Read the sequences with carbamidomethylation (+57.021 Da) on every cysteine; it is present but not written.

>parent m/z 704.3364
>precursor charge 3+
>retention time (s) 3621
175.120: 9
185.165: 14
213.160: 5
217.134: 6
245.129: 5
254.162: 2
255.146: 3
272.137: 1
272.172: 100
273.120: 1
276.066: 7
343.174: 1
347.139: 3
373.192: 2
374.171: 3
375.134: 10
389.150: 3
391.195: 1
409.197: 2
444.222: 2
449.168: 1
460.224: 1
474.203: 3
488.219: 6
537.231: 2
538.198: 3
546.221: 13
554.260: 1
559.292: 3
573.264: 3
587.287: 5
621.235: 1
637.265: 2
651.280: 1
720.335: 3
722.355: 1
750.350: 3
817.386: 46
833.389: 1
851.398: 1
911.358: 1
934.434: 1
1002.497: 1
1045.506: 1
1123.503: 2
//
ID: VICDVYTTNGK(carb)PFEGDPR [0.90]
Modified residues: carbamylation on K11 | Explained intensity: 94% | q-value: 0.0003 | Species: Methanococcus maripaludis | Order not shown by the fragments: V1-I2, T8-N9, G15-D16
Annotated peaks:
175.120,y1
185.165,a2
213.160,b2
217.134,internal PF-CO
245.129,internal PF
254.162,y2-H2O
255.146,y2-NH3
272.172,y2
273.120,internal TNG
276.066,internal CD
343.174,internal NGK(carb)
373.192,b3
374.171,internal PFE
375.134,internal CDV
389.150,internal ICD
409.197,y7^2
444.222,y4
449.168,internal FEGD
460.224,a4
488.219,b4
538.198,internal CDVY
546.221,internal PFEGD
559.292,a5
573.264,y5
587.287,b5
720.335,y6
722.355,a6
750.350,b6
817.386,y7
833.389,b7-H2O
851.398,b7
934.434,b8-H2O
1045.506,y9
1123.503,b10

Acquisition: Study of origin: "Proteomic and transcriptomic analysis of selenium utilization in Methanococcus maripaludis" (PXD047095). The biological source of the sample is Methanococcus maripaludis. Sample conditions: strain: JJ (DSM 2067); genome: CP026606; material: cells; medium: McSe medium. Proteolysis was carried out with trypsin. MS instrument: Q Exactive | fragmentation: HCD.